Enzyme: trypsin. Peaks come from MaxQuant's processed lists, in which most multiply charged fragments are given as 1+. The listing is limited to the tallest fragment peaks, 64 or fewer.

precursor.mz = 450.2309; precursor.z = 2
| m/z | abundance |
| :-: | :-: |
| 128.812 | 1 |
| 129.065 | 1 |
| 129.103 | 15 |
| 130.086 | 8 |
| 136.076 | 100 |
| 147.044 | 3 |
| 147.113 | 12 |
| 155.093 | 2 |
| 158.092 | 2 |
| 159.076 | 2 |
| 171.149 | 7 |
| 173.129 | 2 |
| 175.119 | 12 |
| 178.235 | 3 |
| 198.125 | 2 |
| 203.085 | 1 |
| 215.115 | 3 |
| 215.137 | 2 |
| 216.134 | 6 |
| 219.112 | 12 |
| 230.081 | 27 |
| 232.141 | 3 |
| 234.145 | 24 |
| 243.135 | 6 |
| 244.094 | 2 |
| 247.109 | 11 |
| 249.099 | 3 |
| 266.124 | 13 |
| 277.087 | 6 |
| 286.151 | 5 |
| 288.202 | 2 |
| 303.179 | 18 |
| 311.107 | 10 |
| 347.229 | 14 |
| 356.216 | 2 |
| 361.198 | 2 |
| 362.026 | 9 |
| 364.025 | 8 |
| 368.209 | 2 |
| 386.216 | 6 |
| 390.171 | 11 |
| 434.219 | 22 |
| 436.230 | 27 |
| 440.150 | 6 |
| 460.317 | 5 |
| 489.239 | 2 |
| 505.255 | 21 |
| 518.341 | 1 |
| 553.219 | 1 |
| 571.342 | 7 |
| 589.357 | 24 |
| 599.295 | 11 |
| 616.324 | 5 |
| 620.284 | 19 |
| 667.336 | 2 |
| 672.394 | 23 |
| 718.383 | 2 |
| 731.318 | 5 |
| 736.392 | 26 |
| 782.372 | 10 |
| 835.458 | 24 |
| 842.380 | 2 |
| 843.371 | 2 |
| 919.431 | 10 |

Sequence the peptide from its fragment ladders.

Neutral precursor mass: 898.447 Da, from m/z 450.2309 at charge 2+.

y ladder, starting at 19.018 for water plus a proton, read from the C-terminus:
y1 147.113: +128.095 = K
y2 234.145: +87.032 = S
y3 347.229: +113.084 = L/I
y4 460.317: +113.088 = L/I
y5 589.357: +129.040 = E
y6 736.392: +147.035 = M(+15.99)
From the last y ion up to MH+: 163.06 = Y

b-ion series, N-terminus onward, starting at 1.007 (a proton):
b2 311.107: +310.100 = a gap that could be M(+15.99) + Y
b3 440.150: +129.043 = E

Matched peptide: YM(+15.99)ELLSK. Calculated mass: 898.447 Da. These steps cannot tell L from I.

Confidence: secure
Peak identities:
129.103  y1-H2O
130.086  y1-NH3
136.076  immonium Y
147.113  y1
216.134  y2-H2O
234.145  y2
247.109  b2-CH4SO
311.107  b2
347.229  y3
356.216  ELL internal
390.171  M(+15.99)EL internal
440.150  b3
460.317  y4
489.239  b4-CH4SO
571.342  y5-H2O
589.357  y5
672.394  y6-CH4SO
718.383  y6-H2O
736.392  y6